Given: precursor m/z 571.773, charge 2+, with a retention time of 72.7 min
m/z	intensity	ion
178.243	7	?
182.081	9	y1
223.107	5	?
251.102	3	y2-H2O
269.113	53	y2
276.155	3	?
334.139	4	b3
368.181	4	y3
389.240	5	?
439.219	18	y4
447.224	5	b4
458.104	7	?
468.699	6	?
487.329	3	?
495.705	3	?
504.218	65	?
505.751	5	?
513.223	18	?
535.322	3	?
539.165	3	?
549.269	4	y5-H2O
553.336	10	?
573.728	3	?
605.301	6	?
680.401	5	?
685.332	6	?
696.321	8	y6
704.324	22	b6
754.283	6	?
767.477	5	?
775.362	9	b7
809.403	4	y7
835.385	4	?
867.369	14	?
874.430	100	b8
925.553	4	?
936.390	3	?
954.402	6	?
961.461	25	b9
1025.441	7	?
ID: DAFLEQAVSY (secure, 99%)
Mods: none; Matched intensity: 56%; Cleavages seen: 6 of 9; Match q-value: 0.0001; Neutral mass: 1141.531 Da; Residues whose order the peaks leave open: D1-F3, E5-Q6

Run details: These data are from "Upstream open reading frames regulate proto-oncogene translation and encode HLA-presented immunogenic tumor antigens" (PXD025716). Sample: Homo sapiens. HLA class I immunoaffinity purification with pan-HLA antibody W6/32 from CD34-enriched progenitor cells; peptides separated on 25 cm PepMap nano-LC column, 90 min gradient, Orbitrap Fusion Lumos, data-dependent top-speed CID, m/z 400–650. The sample: material: CD34-enriched hematopoietic progenitor cells from mobilized blood; clinical group: benign (no hematological malignancy); extract: HLA class I peptides (W6/32 immunoaffinity); method: nano-LC-MS/MS, Orbitrap Fusion Lumos, CID, positive. The peptides were not produced by a protease digestion step. MS2 fragmentation method: CID.